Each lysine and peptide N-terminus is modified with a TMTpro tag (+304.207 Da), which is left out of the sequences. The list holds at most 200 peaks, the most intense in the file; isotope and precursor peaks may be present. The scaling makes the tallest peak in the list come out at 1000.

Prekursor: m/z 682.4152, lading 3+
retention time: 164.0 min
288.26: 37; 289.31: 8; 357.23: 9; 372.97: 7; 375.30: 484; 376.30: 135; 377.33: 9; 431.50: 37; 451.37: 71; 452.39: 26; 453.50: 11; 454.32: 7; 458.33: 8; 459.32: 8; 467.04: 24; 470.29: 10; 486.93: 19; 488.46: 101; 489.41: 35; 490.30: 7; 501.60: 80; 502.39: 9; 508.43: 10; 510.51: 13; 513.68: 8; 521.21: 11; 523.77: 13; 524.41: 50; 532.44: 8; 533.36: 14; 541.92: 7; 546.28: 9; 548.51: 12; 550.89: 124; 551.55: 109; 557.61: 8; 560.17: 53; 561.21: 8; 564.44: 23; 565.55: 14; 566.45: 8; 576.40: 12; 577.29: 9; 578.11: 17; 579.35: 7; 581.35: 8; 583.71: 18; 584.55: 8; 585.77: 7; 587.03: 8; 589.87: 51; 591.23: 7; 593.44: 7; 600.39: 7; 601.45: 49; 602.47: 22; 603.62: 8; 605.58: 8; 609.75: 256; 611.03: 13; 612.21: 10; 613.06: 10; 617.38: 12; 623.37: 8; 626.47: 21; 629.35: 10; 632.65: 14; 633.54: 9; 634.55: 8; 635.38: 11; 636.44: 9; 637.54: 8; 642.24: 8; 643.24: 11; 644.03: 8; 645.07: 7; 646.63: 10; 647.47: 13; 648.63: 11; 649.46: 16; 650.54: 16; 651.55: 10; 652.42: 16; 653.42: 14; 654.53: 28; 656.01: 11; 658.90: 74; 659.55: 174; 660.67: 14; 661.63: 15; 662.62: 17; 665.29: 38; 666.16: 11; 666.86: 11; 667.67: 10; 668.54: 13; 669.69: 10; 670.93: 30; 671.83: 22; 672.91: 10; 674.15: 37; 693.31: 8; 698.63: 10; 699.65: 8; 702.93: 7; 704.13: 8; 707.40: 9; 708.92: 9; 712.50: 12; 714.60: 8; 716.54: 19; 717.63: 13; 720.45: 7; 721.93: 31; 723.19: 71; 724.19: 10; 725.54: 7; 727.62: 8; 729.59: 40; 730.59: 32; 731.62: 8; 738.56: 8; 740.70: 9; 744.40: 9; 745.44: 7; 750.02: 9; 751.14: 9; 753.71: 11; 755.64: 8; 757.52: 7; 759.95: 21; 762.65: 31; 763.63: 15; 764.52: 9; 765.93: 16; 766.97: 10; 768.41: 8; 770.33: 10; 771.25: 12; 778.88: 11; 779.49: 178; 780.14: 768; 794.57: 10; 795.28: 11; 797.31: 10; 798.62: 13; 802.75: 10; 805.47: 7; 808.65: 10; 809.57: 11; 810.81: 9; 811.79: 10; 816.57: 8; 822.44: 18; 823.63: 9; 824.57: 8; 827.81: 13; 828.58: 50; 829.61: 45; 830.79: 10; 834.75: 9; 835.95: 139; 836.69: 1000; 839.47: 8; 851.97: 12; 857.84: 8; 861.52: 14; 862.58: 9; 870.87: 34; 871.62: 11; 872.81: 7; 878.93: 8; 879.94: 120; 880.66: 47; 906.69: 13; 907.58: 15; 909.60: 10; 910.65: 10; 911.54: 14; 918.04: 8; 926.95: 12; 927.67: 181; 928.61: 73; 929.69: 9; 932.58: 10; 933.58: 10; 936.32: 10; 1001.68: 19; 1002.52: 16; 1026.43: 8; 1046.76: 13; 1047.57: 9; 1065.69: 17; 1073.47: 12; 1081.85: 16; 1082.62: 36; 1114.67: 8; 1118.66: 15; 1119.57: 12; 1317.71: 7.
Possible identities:
1. LNTEVASVVVQLLSIR (90%)
Backbone bonds with an ion: 7 of 15
Organism: Homo sapiens
Precursor neutral mass: 2044.224 Da
Labelled peaks: 375.30 is y_3 | 609.75 is b_9²⁺ | 927.67 is y_8 | 779.49 is b_12²⁺ | 835.95 is b_13²⁺ | 376.30 is y_3 iso1 | 550.89 is b_8-H2O²⁺ | 879.94 is b_14²⁺ | 488.46 is y_4 | 658.90 is b_10²⁺ | 928.61 is y_8 iso1 | 723.19 is b_11²⁺ | 828.58 is y_7 | 601.45 is y_5 | 729.59 is y_6 | 288.26 is y_2 | 489.41 is y_4 iso1 | 602.47 is y_5 iso1

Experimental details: In terms of species, the sample is from Homo sapiens. Conditions of this sample: strain: HEK293T; material: cultured cells; extract: AHA-labelled newly synthesized proteins, streptavidin enrichment. Enzymatic digestion was performed using trypsin. The instrument in this experiment was Orbitrap Fusion Lumos; ions were fragmented by CID. Low-resolution MS/MS; allow 0.5 m/z on fragment masses.